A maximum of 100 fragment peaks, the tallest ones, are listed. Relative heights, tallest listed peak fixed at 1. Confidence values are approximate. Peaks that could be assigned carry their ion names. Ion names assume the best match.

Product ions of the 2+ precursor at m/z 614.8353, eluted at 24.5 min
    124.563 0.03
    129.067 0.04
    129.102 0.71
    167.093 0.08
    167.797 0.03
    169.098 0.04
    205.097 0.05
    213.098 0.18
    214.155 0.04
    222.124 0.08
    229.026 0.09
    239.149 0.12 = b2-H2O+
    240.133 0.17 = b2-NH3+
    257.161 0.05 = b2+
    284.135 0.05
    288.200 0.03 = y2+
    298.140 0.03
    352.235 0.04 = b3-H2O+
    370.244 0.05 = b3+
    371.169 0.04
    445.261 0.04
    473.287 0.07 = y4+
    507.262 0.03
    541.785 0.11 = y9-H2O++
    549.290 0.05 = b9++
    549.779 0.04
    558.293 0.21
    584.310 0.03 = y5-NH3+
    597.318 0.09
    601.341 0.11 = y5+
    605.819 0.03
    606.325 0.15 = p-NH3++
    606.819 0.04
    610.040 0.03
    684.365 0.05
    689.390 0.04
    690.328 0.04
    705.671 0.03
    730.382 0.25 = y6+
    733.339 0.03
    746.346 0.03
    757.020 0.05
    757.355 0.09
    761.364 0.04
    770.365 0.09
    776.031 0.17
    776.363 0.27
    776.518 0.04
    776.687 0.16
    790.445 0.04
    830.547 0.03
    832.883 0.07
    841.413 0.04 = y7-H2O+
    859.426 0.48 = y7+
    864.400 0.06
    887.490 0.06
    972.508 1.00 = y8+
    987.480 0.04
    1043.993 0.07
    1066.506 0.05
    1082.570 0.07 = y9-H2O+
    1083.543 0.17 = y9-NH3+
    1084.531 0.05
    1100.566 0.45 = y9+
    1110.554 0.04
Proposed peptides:
* KQLEEQNARL, firm
Theoretical neutral mass: 1227.6571 Da | Error: -0.9 ppm | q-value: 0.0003 | Protein's organism: Homo sapiens | Measured neutral mass: 1227.656 Da | Residues whose order the peaks leave open: N7-A8

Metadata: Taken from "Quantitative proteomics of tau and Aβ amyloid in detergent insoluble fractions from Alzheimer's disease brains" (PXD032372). The sample originates from Homo sapiens. Experimental condition: material: frontal cortex; clinical group: Alzheimer's disease. The peptides come from proteins digested with Lys-N. Instrument used: Orbitrap Eclipse. Fragmentation used: HCD.